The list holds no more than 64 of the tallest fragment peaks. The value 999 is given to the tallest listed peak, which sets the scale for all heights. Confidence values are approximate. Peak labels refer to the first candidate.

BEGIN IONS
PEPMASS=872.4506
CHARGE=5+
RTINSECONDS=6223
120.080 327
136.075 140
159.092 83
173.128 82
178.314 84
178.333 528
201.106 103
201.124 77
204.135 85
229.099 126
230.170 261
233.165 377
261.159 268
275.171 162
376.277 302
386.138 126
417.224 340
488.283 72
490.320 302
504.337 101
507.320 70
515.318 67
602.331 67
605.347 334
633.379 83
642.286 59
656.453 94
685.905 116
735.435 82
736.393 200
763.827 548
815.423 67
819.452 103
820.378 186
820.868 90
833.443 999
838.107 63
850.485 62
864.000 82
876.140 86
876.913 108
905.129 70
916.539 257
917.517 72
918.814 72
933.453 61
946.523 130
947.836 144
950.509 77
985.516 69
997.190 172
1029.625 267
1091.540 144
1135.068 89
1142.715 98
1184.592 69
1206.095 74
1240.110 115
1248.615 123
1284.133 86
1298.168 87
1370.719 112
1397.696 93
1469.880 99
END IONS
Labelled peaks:
| m/z | ion |
|---|---|
| 376.277 | y1 |
| 490.320 | y2 |
| 605.347 | y3 |
| 736.393 | y4 |
| 833.443 | y5 |
| 417.224 | y5^2 |
| 946.523 | y6 |
| 261.159 | b2 |
| 985.516 | b25^3 |
| 815.423 | y5-18 |
| 233.165 | a2 |
| 120.080 | immonium F |
| 136.075 | immonium Y |
| 230.170 | cleaved tag |
Assignment: IFVGGLSPDTPEEK[+229.1629]IREYFGGFGEVESIELPMDNK[+229.1629]
Probability correct: 0.60

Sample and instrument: The analysed material came from Homo sapiens. The sample: material: cultured cells. The digesting enzyme was trypsin. Setup: Orbitrap Fusion Lumos, HCD.